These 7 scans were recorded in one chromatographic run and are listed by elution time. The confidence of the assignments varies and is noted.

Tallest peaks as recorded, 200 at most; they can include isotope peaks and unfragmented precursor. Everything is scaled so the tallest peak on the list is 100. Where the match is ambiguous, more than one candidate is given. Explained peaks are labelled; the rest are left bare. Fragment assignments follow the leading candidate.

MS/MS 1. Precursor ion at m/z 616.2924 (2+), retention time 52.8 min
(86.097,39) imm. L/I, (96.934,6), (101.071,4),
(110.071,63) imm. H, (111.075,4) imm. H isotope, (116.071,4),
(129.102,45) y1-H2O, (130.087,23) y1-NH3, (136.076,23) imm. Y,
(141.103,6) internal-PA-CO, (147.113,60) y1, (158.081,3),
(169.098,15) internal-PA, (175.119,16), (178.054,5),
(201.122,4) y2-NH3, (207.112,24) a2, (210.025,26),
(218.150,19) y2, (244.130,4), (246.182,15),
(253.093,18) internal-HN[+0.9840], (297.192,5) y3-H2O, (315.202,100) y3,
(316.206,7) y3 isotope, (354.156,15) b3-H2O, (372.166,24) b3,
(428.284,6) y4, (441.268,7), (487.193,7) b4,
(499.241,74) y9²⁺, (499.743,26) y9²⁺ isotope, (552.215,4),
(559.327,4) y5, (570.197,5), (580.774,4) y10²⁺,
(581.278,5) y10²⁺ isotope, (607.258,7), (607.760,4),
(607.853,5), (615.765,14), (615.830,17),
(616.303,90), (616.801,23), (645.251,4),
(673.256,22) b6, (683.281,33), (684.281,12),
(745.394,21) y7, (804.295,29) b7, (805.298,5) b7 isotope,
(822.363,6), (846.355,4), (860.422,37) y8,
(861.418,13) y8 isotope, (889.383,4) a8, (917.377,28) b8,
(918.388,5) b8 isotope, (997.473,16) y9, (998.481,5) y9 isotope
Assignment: AYHN[+0.9840]GEMLPAK
Estimated confidence: 0.99
Could also be: none found
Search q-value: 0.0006

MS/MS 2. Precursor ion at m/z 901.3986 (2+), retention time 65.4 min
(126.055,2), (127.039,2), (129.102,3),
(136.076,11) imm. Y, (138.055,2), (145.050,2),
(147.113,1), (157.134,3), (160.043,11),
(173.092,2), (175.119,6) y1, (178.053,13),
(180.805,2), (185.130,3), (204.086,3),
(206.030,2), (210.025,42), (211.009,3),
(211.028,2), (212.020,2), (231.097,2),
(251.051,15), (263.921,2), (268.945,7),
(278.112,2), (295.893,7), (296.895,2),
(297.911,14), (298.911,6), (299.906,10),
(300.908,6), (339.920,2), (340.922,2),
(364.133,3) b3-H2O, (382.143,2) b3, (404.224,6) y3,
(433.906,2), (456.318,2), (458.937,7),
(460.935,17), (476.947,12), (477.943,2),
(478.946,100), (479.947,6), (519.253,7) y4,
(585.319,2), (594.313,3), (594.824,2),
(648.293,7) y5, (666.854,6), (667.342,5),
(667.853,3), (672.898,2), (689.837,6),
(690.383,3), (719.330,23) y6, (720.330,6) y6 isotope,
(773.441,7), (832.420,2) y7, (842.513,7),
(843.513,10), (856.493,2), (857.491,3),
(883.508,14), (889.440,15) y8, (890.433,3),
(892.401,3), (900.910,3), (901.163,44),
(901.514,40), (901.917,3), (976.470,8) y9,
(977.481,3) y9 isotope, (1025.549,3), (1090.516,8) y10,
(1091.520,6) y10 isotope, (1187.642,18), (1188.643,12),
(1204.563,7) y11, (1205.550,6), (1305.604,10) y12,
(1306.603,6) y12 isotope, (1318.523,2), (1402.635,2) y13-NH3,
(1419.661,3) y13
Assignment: MSYNTNNSGIAEDQTR as its M+1 isotope
Estimated confidence: 0.99
Could also be: none found
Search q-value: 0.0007

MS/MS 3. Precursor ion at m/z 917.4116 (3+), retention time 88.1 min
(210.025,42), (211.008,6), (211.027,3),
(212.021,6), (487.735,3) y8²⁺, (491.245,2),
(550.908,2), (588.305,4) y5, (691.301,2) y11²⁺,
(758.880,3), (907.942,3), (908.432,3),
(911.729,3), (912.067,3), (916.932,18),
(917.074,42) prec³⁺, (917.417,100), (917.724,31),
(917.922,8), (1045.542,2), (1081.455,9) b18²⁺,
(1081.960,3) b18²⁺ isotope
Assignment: RFSTETTSETVEEYDDRDQPTSR as its M+1 isotope
Estimated confidence: 0.60
Could also be: none found

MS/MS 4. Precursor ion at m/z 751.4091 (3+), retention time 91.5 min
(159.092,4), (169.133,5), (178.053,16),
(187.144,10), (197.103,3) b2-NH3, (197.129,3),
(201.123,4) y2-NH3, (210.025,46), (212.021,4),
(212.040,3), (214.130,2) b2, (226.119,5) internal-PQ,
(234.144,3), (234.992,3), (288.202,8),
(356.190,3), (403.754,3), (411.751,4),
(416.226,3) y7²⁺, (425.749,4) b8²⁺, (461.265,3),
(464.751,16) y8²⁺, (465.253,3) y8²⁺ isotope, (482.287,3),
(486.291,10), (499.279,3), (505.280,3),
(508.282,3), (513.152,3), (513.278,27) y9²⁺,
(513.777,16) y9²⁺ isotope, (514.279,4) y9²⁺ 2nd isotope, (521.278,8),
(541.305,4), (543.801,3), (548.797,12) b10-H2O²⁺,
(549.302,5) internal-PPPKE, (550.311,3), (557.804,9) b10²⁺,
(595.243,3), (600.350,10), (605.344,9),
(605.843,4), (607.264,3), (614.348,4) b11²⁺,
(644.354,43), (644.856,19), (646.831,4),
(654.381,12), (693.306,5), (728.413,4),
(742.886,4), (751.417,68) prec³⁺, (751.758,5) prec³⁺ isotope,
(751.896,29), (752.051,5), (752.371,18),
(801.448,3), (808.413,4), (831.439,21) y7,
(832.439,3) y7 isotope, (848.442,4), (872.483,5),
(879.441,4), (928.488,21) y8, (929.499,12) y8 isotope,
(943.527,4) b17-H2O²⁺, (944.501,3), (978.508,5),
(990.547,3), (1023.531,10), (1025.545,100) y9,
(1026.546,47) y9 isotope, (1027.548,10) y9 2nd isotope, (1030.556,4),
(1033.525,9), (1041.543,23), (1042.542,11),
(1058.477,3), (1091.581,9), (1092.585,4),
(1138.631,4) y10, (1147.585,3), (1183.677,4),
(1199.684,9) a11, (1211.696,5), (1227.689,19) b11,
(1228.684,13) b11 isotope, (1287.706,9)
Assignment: GRP[+15.9949]KAPQVYTIPPPKEQMAK
Estimated confidence: 0.20
Could also be: GRPKAP[+15.9949]QVYTIPPPKEQMAK (confidence 0.15)

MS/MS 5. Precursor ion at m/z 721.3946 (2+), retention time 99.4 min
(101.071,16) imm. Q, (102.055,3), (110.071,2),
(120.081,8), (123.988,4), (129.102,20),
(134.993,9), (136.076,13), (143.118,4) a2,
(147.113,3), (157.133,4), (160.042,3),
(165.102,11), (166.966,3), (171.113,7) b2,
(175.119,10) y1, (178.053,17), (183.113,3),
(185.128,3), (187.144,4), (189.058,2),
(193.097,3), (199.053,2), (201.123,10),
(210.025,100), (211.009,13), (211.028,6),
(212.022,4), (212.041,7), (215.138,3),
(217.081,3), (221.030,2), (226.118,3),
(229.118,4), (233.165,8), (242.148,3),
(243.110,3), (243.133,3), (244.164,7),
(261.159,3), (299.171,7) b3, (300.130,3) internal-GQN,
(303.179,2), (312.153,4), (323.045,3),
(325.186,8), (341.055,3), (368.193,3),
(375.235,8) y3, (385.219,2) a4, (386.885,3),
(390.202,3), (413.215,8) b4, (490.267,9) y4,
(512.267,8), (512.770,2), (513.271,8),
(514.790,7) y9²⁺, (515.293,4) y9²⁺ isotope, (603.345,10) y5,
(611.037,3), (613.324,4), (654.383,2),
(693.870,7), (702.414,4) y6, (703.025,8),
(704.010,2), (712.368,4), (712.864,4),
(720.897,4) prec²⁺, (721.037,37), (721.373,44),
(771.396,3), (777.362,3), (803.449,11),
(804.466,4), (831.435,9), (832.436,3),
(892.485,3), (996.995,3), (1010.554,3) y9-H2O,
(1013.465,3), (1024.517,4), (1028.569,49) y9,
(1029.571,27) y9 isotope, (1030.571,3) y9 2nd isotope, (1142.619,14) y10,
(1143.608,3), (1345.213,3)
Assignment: LGQNPQTVLDLSR as its M+1 isotope
Estimated confidence: 0.99
Could also be: none found
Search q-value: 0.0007

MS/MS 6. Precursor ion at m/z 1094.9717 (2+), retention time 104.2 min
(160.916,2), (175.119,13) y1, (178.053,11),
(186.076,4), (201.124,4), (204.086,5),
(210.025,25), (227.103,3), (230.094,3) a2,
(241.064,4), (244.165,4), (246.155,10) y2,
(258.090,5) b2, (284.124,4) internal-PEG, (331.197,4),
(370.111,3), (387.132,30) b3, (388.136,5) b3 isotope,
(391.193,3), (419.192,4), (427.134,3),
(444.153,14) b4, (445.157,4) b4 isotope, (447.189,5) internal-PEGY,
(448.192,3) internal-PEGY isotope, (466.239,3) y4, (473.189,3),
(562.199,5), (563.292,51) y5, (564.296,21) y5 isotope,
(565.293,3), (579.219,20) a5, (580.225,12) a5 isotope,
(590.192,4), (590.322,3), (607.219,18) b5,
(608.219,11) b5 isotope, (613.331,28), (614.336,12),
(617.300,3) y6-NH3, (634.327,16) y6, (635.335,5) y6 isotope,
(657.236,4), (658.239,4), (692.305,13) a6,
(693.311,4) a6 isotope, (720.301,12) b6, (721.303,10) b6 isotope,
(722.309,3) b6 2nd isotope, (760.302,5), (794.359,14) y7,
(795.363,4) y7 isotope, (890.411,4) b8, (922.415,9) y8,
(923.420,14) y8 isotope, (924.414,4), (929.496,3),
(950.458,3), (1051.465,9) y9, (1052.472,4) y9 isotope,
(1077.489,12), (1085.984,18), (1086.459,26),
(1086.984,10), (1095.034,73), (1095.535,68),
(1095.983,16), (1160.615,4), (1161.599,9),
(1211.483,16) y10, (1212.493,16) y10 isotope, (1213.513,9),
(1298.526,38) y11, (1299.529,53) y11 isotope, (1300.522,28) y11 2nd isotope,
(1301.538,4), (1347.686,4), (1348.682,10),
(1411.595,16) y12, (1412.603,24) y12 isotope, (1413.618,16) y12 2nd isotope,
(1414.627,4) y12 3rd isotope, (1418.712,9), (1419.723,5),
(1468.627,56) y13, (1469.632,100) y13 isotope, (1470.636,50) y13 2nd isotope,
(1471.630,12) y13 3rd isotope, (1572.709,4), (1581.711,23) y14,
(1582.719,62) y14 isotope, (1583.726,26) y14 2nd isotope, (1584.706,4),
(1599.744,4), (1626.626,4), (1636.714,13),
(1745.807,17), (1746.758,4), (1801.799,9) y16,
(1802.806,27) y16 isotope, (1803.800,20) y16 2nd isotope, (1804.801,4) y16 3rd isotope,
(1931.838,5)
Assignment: C[+57.0215]PEGYLGLSC[+57.0215]EQC[+57.0215]APGYAR as its M+1 isotope
Estimated confidence: 0.99
Could also be: none found
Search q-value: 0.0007

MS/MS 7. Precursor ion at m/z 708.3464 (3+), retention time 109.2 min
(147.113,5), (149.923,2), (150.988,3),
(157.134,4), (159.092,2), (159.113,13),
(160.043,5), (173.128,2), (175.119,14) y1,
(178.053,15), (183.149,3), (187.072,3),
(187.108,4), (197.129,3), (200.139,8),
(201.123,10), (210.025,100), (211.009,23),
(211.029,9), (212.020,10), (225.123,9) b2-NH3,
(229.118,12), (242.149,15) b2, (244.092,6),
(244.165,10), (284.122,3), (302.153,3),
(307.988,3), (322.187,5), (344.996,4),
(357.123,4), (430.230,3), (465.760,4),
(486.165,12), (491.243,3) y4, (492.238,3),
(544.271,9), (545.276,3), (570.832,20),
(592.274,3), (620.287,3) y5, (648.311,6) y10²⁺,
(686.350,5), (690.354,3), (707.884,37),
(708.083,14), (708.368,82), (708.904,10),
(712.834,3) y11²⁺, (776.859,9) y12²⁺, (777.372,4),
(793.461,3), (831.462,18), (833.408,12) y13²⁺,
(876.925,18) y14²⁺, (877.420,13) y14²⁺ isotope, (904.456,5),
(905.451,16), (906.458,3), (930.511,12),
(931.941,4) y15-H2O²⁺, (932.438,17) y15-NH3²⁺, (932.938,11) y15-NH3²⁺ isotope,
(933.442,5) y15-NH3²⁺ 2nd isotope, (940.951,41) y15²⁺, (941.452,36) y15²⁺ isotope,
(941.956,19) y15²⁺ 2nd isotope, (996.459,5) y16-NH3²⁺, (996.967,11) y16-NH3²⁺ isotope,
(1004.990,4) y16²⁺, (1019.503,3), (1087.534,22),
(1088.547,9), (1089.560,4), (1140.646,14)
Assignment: LQQSLQELRDQYEGQMR as its M+1 isotope
Estimated confidence: 0.90
Could also be: none found
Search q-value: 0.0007

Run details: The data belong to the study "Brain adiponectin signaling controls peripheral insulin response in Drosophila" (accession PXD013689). The sample analysed here came from Drosophila melanogaster. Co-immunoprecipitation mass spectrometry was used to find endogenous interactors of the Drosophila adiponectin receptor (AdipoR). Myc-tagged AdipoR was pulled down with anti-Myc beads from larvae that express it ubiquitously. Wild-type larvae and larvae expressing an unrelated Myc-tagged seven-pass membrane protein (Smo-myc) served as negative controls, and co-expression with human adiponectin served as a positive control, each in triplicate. Anti-Myc µMACS immunoprecipitation from whole larval lysate, SDS elution, trypsin digestion, nanoLC-MS/MS on EASY-nLC 1000 with Q Exactive Plus; Mascot/Proline identification, spectral-count quantification with an edgeR negative-binomial test. Protease for the digest: trypsin.